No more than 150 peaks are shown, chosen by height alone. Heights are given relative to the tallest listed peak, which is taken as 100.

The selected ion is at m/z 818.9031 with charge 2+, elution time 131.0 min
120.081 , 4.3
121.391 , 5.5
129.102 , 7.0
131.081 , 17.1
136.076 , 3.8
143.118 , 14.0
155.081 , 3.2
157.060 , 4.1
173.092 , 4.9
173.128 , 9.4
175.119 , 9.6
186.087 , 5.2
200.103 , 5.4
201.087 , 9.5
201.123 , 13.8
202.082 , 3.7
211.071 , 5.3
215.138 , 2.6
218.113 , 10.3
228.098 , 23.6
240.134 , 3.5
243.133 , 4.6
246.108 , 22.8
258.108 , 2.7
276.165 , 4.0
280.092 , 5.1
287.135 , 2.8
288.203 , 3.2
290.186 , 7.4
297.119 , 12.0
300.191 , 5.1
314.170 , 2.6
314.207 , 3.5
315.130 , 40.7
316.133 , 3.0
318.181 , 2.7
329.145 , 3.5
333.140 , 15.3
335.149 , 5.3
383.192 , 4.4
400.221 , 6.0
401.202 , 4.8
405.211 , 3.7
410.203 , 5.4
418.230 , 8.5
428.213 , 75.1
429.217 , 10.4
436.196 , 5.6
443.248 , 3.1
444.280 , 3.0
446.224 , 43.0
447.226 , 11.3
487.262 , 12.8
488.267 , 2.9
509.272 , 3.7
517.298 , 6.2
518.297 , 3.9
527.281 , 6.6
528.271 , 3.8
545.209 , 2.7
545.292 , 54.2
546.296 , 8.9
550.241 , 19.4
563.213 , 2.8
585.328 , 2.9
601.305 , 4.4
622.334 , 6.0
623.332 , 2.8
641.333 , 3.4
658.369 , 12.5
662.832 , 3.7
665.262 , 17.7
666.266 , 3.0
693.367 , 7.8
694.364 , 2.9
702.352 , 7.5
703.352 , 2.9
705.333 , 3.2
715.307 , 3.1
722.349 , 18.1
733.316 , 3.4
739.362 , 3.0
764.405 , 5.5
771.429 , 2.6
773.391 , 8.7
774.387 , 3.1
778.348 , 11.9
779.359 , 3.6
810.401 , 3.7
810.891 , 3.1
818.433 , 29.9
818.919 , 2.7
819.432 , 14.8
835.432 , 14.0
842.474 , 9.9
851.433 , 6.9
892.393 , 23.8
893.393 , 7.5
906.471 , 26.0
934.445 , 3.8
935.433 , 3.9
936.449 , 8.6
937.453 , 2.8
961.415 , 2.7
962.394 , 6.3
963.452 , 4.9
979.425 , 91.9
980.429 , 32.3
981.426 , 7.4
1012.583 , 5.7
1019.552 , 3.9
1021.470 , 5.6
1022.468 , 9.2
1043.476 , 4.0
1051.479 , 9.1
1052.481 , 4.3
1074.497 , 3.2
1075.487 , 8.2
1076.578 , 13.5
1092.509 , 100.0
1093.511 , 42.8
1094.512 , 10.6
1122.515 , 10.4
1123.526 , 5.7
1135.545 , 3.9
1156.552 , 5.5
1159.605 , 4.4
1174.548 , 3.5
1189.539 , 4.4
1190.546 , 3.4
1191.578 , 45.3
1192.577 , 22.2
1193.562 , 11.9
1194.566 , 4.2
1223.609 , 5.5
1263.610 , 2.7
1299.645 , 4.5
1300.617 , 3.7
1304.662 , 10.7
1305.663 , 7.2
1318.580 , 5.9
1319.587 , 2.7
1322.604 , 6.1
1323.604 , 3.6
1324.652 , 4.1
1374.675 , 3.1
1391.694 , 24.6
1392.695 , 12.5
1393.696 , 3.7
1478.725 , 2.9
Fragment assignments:
175.119: y_1
335.149: y_2
436.196: y_3
550.241: y_4
665.262: y_5
778.348: y_6
892.393: y_7
979.425: y_8
1092.509: y_9
1191.578: y_10
1304.662: y_11
1391.694: y_12
1478.725: y_13
246.108: b_2
333.140: b_3
446.224: b_4
545.292: b_5
961.415: y_8-H2O
962.394: y_8-NH3
1074.497: y_9-H2O
1075.487: y_9-NH3
1174.548: y_10-NH3
1374.675: y_12-NH3
228.098: b_2-H2O
315.130: b_3-H2O
428.213: b_4-H2O
527.281: b_5-H2O
131.081: a_1
218.113: a_2
418.230: a_4
517.298: a_5
173.128: internal-SL-CO
201.123: internal-SL
202.082: internal-SN
300.191: internal-SLV
316.133: b_3-H2O M+1
429.217: b_4-H2O M+1
447.226: b_4 M+1
518.297: a_5 M+1
546.296: b_5 M+1
666.266: y_5 M+1
893.393: y_7 M+1
980.429: y_8 M+1
981.426: y_8 M+2
1093.511: y_9 M+1
1094.512: y_9 M+2
1192.577: y_10 M+1
1305.663: y_11 M+1
1392.695: y_12 M+1
1393.696: y_12 M+2
Best candidate: [Carbamidomethyl]-TSSLVISNLDNTC[Carbamidomethyl]R, 0.70

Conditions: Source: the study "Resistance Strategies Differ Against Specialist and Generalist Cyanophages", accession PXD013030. Sample details: organism: Synechococcus; treatment: cyanophage infection. Digestion protease: trypsin. The measurements used Q Exactive as the mass spectrometer and HCD for fragmentation.